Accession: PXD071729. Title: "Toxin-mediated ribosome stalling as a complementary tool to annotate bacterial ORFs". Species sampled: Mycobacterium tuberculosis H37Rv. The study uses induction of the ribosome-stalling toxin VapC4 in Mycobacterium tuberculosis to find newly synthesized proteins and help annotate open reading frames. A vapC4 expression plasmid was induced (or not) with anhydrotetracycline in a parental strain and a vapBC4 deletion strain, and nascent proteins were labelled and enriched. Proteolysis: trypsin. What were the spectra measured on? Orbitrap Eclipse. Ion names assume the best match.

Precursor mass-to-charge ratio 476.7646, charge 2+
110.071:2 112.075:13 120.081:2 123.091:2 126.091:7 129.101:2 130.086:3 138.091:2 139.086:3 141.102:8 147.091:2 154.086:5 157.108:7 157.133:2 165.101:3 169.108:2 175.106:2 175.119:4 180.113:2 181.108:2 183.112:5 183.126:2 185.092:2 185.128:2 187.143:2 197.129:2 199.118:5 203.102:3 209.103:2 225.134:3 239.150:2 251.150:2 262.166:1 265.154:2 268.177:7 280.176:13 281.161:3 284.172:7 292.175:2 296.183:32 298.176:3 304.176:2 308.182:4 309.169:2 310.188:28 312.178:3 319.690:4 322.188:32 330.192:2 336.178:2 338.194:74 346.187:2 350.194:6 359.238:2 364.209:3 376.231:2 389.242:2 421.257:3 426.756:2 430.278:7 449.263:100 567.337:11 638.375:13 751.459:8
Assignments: [(175.119, "y1"), (312.178, "y2"), (185.128, "b2"), (157.108, "y1-H2O"), (157.133, "a2"), (110.071, "immonium H")]
Best hit: IAEVIDHR [90%]
Chemical formula: C41H69N13O13
Precursor mass error: +0.9 ppm
Matched intensity: 4%
Bonds covered: 3 of 7
Order not shown by the fragments: I1-A2, E3-D6
Probable second peptide in the scan: TTIAHAIAR, charge 2, m/z 477.28; its peaks: b2 203.102, y3 359.238, y4 430.278, y5 567.337, y6 638.375, y7 751.459